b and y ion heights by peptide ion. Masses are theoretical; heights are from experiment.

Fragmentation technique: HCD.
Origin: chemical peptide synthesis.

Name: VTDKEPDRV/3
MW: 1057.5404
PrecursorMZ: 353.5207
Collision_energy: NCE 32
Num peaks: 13
195.1108 30 y3++
201.1234 20 b2
243.6372 30 y4++
274.1874 190 y2
372.2060 70 y6++
389.2143 60 y3
429.7194 40 y7++
471.2380 20 b8++
480.2433 40 y8++
486.2671 999 y4
615.3097 380 y5
743.4046 150 y6
858.4316 30 y7

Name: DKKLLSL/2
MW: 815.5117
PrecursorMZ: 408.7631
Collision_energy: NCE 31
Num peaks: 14
132.1019 869 y1
219.1339 999 y2
244.1292 160 b2
299.6998 40 b5++
332.2180 50 y3
343.2158 80 b6++
351.2496 180 y6++
372.2242 140 b3
445.3021 10 y4
485.3082 360 b4
573.3970 380 y5
598.3923 330 b5
685.4243 240 b6
701.4920 30 y6

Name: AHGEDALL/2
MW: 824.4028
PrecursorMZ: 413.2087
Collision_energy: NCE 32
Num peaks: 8
132.1019 759 y1
209.1033 360 b2
245.1860 90 y2
266.1248 80 b3
395.1674 110 b4
510.1943 410 b5
581.2314 999 b6
694.3155 150 b7

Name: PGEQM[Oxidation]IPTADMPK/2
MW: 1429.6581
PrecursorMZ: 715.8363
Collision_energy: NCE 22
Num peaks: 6
244.1656 749 y2
375.2061 500 y3
672.3021 749 b6
759.3705 999 y7
1056.4667 500 b10
1187.5071 250 b11

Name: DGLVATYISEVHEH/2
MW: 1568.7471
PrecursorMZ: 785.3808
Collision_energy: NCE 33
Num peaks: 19
156.0768 759 y1
173.0557 70 b2
285.1194 100 y2
286.1397 999 b3
385.2082 200 b4
422.1783 400 y3
456.2453 60 b5
521.2466 140 y4
557.2930 50 b6
557.7618 30 y9++
643.3248 20 b12++
650.2892 70 y5
737.3213 320 y6
850.4053 220 y7
1013.4687 180 y8
1114.5164 190 y9
1185.5535 220 y10
1284.6219 60 y11
1285.6423 30 b12

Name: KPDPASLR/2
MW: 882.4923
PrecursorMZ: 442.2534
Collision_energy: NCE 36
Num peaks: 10
175.1190 110 y1
226.1550 30 b2
272.1661 60 y5++
341.1819 30 b3
375.2350 20 y3
378.2060 10 y7++
446.2722 40 y4
543.3250 999 y5
658.3519 60 y6
755.4046 160 y7

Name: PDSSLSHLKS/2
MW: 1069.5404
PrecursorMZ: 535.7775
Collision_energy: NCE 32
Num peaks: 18
106.0499 549 y1
213.0870 999 b2
234.1448 579 y2
300.1190 290 b3
347.2289 210 y3
362.6667 200 b7++
387.1510 80 b4
483.2562 470 b9++
484.2878 120 y4
571.3198 350 y5
587.2672 120 b6
684.4039 180 y6
724.3260 390 b7
771.4359 290 y7
837.4101 280 b8
858.4680 869 y8
965.5051 260 b9
973.4949 979 y9

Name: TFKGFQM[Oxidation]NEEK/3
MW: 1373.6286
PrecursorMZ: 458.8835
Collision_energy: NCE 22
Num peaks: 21
147.1128 54 y1
249.1234 130 b2
276.1554 87 y2
333.6418 43 y5++
355.1870 98 b6++
397.6711 43 y6++
405.1980 33 y3
428.7047 33 b7++
485.7262 22 b8++
499.7160 22 y8++
519.2409 174 y4
550.2475 65 b9++
563.7635 999 y9++
581.3082 54 b5
614.7688 11 b10++
637.2977 695 y10++
666.2763 206 y5
709.3668 43 b6
794.3349 22 y6
856.4022 11 b7
998.4247 43 y8

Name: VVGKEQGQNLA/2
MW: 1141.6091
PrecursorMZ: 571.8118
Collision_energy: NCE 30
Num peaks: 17
199.1441 779 b2
203.1390 260 y2
256.1656 50 b3
317.1819 70 y3
384.2605 50 b4
413.7245 160 b8++
470.7460 549 b9++
522.2776 120 y10++
527.2880 350 b10++
630.3206 60 y6
641.3617 140 b6
698.3832 50 b7
759.3632 60 y7
826.4418 340 b8
940.4847 699 b9
944.4796 999 y9
1043.5480 130 y10

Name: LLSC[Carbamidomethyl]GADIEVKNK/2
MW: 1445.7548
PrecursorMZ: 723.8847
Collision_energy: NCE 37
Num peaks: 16
147.1128 230 y1
227.1754 999 b2
261.1557 889 y2
314.2074 250 b3
389.2507 949 y3
488.3191 719 y4
567.2846 320 y10++
610.8006 320 y11++
617.3617 470 y5
667.3427 50 y12++
730.4457 460 y6
845.4727 350 y7
916.5098 220 y8
973.5313 959 y9
1133.5619 250 y10
1220.5940 929 y11

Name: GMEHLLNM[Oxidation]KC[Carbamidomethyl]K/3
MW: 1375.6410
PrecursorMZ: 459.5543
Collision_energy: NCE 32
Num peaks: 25
147.1128 445 y1
189.0692 532 b2
218.1228 22 y3++
284.6310 11 b5++
291.6405 152 y4++
307.1435 999 y2
318.1118 43 b3
341.1731 11 b6++
348.6620 130 y5++
398.1945 11 b7++
405.2040 174 y6++
435.2384 423 y3
455.1707 380 b4
461.7461 239 y7++
530.2755 749 y8++
568.2548 510 b5
582.2738 282 y4
594.7968 521 y9++
660.3171 119 y10++
681.3389 250 b6
696.3168 380 y5
795.3818 119 b7
809.4008 337 y6
922.4849 282 y7
942.4172 22 b8

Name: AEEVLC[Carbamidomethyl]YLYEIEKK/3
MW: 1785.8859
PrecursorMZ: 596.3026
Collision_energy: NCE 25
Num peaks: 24
147.1128 20 y1
201.0870 440 b2
275.2078 50 y2
330.1296 120 b3
404.2504 20 y3
405.2238 10 y6++
429.1980 30 b4
461.7658 10 y7++
517.3344 30 y4
542.2820 10 b5
543.2975 30 y8++
623.3128 180 y9++
646.3770 40 y5
679.8549 390 y10++
702.3127 10 b6
729.3891 300 y11++
793.9103 999 y12++
809.4404 100 y6
858.4316 110 y13++
865.3760 10 b7
922.5244 50 y7
1085.5878 60 y8
1245.6184 40 y9
1358.7024 20 y10

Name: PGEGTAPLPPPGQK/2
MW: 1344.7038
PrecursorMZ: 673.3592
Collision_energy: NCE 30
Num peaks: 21
147.1128 30 y1
155.0815 80 b2
284.1241 180 b3
332.1928 20 y3
341.1456 120 b4
429.2456 110 y4
442.1932 50 b5
513.2303 150 b6
526.2984 220 y5
610.2831 30 b7
623.3511 999 y6
723.3672 150 b8
736.4352 40 y7
820.4199 30 b9
833.4880 500 y8
904.5251 140 y9
917.4727 30 b10
1005.5728 40 y10
1062.5942 90 y11
1191.6368 30 y12
1248.6583 70 y13

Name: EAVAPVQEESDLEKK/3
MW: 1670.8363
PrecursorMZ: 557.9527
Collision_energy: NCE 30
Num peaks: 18
147.1128 30 y1
201.0870 70 b2
275.2078 70 y2
300.1554 20 b3
404.2504 20 y3
517.3344 40 y4
553.2722 70 y9++
602.8064 60 y10++
632.3614 20 y5
651.3328 999 y11++
686.8514 400 y12++
719.3934 50 y6
736.3856 40 y13++
848.4360 60 y7
977.4786 120 y8
1105.5371 140 y9
1204.6056 50 y10
1301.6583 20 y11